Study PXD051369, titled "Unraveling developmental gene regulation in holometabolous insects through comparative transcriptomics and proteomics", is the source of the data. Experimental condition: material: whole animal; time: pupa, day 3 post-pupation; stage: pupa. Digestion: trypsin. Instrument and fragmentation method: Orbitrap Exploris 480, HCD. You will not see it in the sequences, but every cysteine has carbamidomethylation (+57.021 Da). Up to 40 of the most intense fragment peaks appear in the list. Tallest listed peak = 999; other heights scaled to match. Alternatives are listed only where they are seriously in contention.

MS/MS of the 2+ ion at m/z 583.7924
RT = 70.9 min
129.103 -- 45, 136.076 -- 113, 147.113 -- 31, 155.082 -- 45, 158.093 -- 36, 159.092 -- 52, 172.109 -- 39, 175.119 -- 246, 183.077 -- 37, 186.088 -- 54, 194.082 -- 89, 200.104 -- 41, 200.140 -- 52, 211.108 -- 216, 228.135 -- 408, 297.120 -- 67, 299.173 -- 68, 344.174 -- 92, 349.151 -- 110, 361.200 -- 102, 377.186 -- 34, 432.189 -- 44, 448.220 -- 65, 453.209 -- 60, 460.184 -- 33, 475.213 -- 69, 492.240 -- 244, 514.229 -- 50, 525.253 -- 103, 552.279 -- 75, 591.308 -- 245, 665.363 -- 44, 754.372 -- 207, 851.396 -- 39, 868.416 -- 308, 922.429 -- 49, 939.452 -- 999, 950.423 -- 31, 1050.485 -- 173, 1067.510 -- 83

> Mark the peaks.
175.119 → y(1)
361.200 → y(2)
492.240 → y(3)
591.308 → y(4)
754.372 → y(5)
868.416 → y(6)
939.452 → y(7)
1067.510 → y(8)
228.135 → b(2)
299.173 → b(3)
158.093 → y(1)-17
344.174 → y(2)-17
475.213 → y(3)-17
851.396 → y(6)-17
922.429 → y(7)-17
1050.485 → y(8)-17
211.108 → b(2)-17
200.140 → a(2)
172.109 → internal-QA-28
186.088 → internal-AN
200.104 → internal-QA
349.151 → internal-ANY
377.186 → internal-NYV
448.220 → internal-ANYV
136.076 → imm Y
159.092 → imm W

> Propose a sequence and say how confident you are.
VQANYVMWR
Reliability: very high, 99%

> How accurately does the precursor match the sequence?
The calculated value is m/z 583.7924, and the resulting error is 0.0 ppm.